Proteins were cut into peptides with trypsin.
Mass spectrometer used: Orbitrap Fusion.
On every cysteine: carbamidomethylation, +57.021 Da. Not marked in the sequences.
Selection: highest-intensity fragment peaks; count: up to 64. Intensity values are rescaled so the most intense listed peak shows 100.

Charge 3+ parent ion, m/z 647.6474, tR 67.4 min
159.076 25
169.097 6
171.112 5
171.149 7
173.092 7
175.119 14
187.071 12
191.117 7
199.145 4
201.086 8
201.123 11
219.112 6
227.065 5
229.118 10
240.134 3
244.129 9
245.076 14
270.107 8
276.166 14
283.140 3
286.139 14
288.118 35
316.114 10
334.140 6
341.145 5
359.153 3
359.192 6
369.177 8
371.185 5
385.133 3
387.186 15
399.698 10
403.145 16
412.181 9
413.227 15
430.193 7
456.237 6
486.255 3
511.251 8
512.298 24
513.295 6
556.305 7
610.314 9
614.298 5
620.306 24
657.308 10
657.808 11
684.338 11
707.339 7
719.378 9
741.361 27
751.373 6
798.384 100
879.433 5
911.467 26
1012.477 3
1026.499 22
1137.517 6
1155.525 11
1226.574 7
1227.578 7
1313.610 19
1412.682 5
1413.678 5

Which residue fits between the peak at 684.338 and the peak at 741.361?
A residue mass of 57.021, that of glycine (G), matches the observed gap of 57.023.

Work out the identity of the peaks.
- 175.119: y1 +R
- 276.166: y2 +T
- 413.227: y3 +H
- 512.298: y4 +V
- 684.338: y6 +GD
- 741.361: y7 +G
- 371.185: y7(2+)
- 798.384: y8 +G
- 399.698: y8(2+)
- 911.467: y9 +L
- 456.237: y9(2+)
- 1026.499: y10 +D
- 1155.525: y11 +E
- 1226.574: y12 +A
- 1313.610: y13 +S
- 657.308: y13(2+)
- 1412.682: y14 +V
- 244.129: b3 +AAT
- 430.193: b5 +GE
- 1137.517: y11-H2O
- 283.140: b4-H2O
- 412.181: b5-H2O
- 511.251: b6-H2O
- 610.314: b7-H2O
- 159.076: int TG
- 171.112: int LG
- 171.149: int VV-CO
- 173.092: int AT
- 187.071: int GE
- 199.145: int VV
- 201.086: int AE
- 201.123: int EV-CO
- 227.065: int ED-H2O
- 229.118: int EV
- 245.076: int ED
- 270.107: int TGE-H2O
- 286.139: int GEV
- 288.118: int TGE
- 316.114: int AED
- 359.153: int ATGE
- 387.186: int TGEV
- 403.145: int SAED
- 657.808: y13(2+) M+1
- 1227.578: y12 M+1
- 1413.678: y14 M+1

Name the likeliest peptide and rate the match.
AATGEVVSAEDLGGGDVHTR [99%]